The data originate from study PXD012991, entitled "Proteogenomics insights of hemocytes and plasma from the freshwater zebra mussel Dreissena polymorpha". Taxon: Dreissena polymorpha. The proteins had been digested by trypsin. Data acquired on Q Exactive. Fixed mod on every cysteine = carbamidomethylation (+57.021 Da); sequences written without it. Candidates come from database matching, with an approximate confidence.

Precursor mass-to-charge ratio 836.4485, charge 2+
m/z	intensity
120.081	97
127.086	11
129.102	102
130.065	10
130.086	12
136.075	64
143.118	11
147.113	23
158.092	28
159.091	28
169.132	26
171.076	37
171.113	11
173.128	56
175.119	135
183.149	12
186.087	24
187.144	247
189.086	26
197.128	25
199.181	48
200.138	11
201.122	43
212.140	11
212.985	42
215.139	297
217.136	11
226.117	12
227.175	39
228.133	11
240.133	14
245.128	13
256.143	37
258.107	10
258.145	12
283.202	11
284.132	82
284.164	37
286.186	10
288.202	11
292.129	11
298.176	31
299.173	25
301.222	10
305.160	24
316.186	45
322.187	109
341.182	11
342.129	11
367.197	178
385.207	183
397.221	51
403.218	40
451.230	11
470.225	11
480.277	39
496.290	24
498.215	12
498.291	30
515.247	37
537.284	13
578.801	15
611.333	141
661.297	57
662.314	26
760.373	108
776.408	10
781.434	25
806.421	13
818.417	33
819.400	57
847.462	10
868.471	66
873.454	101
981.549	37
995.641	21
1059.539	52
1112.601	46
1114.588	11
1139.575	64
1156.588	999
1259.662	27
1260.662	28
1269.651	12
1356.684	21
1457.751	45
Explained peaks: 175.12 is y1, 661.30 is y5, 760.37 is y6, 873.45 is y7, 1059.54 is y8, 1156.59 is y9, 578.80 is y9^2, 1457.75 is y12, 215.14 is b2, 316.19 is b3, 403.22 is b4, 158.09 is y1-NH3, 197.13 is b2-H2O, 298.18 is b3-H2O, 385.21 is b4-H2O, 498.29 is b5-H2O, 187.14 is a2, 171.08 is int TS-H2O, 173.13 is int SI-CO, 189.09 is int TS, 201.12 is int SI, 397.22 is int IPW, 496.29 is int PWIV, 120.08 is imm F, 159.09 is imm W
Top candidate: TITSIPWIVFNN(-nh3)QR, 30%; TITSIPWIVFN(-nh3)NQR, 30%; TITSIPWIVFNNQ(-nh3)R, 15%
Too few site-determining ions to place the modification firmly.
Measured neutral mass: 1670.882 Da